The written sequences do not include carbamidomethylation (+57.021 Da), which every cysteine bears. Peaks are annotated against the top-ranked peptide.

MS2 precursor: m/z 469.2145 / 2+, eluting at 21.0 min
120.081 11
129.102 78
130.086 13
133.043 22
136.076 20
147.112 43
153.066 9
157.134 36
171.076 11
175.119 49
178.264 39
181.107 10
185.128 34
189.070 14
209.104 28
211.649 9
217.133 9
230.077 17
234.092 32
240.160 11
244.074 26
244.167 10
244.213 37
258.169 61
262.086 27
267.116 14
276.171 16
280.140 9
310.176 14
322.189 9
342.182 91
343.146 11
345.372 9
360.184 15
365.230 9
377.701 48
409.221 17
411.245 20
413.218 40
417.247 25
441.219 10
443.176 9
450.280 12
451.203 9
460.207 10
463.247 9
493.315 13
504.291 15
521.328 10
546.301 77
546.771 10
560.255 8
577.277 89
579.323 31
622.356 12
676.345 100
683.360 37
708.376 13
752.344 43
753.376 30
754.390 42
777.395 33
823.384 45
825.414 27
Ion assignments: {"175.12": "y1", "417.25": "y3", "577.28": "y4", "676.35": "y5", "777.40": "y6", "262.09": "b2", "560.26": "y4-17", "280.14": "y4-18^2", "244.07": "b2-18", "343.15": "b3-18", "133.04": "a1", "234.09": "a2", "460.21": "prec-18^2"}
Likeliest peptide: CTVCLER
Reliability: high
Other contenders: none
Modifications: only the fixed ones | Calculated mass: 936.4157 Da | Precursor error: -1.4 ppm | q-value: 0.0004 | Precursor neutral mass: 936.414 Da

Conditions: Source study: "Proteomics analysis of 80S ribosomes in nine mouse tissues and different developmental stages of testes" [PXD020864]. The sample derives from Mus musculus. Protein cleavage by trypsin. Fragment spectra were generated by HCD and measured on Orbitrap Fusion Lumos.